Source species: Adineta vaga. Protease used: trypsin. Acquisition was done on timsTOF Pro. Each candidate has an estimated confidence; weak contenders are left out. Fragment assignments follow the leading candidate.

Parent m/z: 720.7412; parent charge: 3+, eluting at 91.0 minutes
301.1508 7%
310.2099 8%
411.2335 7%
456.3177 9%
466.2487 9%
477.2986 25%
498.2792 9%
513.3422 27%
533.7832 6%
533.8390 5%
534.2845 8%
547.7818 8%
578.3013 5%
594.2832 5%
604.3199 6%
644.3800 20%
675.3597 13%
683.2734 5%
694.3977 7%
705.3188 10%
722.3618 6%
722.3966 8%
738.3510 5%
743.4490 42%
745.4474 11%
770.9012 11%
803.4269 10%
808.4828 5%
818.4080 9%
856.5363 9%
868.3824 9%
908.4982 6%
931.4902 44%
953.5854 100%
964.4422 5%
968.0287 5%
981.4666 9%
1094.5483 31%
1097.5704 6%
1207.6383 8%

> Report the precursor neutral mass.
Applying (m/z − 1.00728) × 3 yields 2159.202 Da.

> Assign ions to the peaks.
y4+ 456.3177, y5+ +G 513.3422, y6+ +M 644.3800, y7+ +V 743.4490, y8+ +I 856.5363, y9+ +P 953.5854, y9++ 477.2986, y10++ +L 533.8390, b7+ 803.4269, b8+ +Q 931.4902, b8++ 466.2487, b9+ +Y 1094.5483, b9++ 547.7818, b10+ +L 1207.6383, b10++ 604.3199, int. GKD 301.1508

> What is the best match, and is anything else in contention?
ILGKDFEQYLPIVMGPVLK
How sure: confident

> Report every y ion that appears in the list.
y4, y5, y6, y7, y8, y9 and y10.

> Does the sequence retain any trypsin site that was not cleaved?
Missed cleavage count: 1; located after K4.

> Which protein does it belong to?
IPO4/5-like TPR repeats domain-containing protein (XAT740_LOCUS31644, A0A815HM54, Adineta ricciae), residues 621 to 639; the same sequence is also encoded elsewhere (other genes: 11).

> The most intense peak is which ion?
The m/z 953.5854 peak is y9+, meaning the last 9 residues (PIVMGPVLK), charge 1+.